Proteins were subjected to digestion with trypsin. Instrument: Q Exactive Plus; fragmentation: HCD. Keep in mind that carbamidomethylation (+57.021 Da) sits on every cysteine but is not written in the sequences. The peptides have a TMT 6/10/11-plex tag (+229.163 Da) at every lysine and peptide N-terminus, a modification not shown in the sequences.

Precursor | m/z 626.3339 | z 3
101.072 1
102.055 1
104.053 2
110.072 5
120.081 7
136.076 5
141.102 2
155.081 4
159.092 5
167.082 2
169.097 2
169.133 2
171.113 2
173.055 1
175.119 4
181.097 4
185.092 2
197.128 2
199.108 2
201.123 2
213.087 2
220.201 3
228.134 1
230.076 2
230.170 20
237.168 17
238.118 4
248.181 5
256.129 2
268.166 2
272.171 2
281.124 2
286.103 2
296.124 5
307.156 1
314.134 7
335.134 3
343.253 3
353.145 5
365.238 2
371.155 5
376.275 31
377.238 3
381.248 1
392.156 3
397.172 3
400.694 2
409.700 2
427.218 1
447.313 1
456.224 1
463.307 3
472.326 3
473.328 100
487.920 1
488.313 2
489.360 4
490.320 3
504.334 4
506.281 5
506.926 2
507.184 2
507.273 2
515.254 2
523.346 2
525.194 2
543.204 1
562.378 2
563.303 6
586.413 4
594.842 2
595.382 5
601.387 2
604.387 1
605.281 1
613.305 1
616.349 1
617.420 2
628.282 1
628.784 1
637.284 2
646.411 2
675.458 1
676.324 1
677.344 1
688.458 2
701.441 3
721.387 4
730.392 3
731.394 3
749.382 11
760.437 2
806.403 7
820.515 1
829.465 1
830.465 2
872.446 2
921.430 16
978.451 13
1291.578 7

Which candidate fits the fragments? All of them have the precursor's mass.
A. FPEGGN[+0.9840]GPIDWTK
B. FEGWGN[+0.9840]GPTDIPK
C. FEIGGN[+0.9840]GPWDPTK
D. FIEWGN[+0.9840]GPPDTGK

B, that is, FEGWGN[+0.9840]GPTDIPK. Matching b and y ions: 2 for A, 13 for B, 3 for C and 3 for D.

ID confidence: 99%
Assignments: y1 at 376.275, y2 at 473.328, y2^2+ at 237.168, y3 at 586.413, y4 at 701.441, b1 at 377.238, b2 at 506.281, b3 at 563.303, b4 at 749.382, b5 at 806.403, b6 at 921.430, b7 at 978.451, b10 at 1291.578, a4 at 721.387, int. GP at 155.081, int. PT-CO at 171.113, int. GN[+0.9840] at 173.055, int. PT-H2O at 181.097, int. PT at 199.108, int. GN[+0.9840]G at 230.076, int. GPT-H2O at 238.118, int. GPT at 256.129, int. PTD-H2O at 296.124, int. PTD at 314.134, int. N[+0.9840]GPT at 371.155, int. PTDI at 427.218, immonium E at 102.055, immonium F at 120.081, immonium W at 159.092, whole tag at 230.170